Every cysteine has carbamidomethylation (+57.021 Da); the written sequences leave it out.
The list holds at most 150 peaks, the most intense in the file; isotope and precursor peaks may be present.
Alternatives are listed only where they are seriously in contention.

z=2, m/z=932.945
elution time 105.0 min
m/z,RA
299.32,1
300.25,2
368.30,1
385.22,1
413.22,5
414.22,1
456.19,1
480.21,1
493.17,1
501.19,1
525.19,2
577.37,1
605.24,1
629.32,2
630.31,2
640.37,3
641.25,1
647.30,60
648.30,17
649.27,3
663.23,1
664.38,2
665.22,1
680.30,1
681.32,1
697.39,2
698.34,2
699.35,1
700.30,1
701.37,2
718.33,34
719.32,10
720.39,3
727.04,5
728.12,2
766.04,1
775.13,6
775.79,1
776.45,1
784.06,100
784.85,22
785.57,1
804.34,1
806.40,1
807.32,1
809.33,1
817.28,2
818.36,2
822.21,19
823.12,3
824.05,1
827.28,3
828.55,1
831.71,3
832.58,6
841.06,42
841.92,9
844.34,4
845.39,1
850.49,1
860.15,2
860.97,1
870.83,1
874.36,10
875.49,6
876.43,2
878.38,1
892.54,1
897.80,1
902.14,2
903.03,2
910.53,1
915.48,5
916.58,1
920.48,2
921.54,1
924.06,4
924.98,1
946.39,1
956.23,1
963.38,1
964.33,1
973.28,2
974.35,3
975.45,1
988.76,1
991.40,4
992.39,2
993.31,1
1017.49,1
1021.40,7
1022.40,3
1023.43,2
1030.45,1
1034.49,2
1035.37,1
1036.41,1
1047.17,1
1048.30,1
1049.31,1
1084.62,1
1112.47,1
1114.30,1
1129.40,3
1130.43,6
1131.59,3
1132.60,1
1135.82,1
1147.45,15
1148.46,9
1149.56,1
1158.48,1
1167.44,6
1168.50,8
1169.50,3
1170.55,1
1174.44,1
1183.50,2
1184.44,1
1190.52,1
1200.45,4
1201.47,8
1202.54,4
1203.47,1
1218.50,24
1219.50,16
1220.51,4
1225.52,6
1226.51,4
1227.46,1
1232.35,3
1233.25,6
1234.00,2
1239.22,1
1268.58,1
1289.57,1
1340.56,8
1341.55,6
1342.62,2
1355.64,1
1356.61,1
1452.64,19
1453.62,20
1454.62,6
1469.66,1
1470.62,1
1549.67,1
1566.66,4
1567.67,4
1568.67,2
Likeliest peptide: AINPEN(+0.98)GFFGVAPGTNMK [confident, 99%]
Monoisotopic mass: 1863.8825 Da
Matched intensity: 69%
Peak annotations:
629.32 → y6-H2O
640.37 → b6
641.25 → b6 isotope
647.30 → y6
648.30 → y6 isotope
718.33 → y7
719.32 → y7 isotope
784.06 → y15++
817.28 → y8
827.28 → b8-NH3
841.06 → y16++
844.34 → b8
845.39 → b8 isotope
874.36 → y9
875.49 → y9 isotope
924.06 → precursor-H2O++
974.35 → b9-NH3
975.45 → b9-NH3 isotope
991.40 → b9
992.39 → b9 isotope
1021.40 → y10
1022.40 → y10 isotope
1129.40 → b11-H2O
1130.43 → b11-NH3
1131.59 → b11-NH3 isotope
1147.45 → b11
1148.46 → b11 isotope
1168.50 → y11
1169.50 → y11 isotope
1200.45 → b12-H2O
1201.47 → b12-NH3
1202.54 → b12-NH3 isotope
1218.50 → b12
1219.50 → b12 isotope
1225.52 → y12
1226.51 → y12 isotope
1340.56 → y13
1341.55 → y13 isotope
1452.64 → y14-NH3
1453.62 → y14-NH3 isotope
1566.66 → y15
1567.67 → y15 isotope

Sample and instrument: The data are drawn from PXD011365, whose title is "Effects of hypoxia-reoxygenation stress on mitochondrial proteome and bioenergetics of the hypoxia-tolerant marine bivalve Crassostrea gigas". Organism(s): Magallana gigas. Conditions of this sample: material: gill mitochondria; extract: phosphoprotein-enriched mitochondrial proteins. The peptides result from digestion with trypsin. The fragmentation method was CID. Fragment m/z values are accurate only to about 0.5.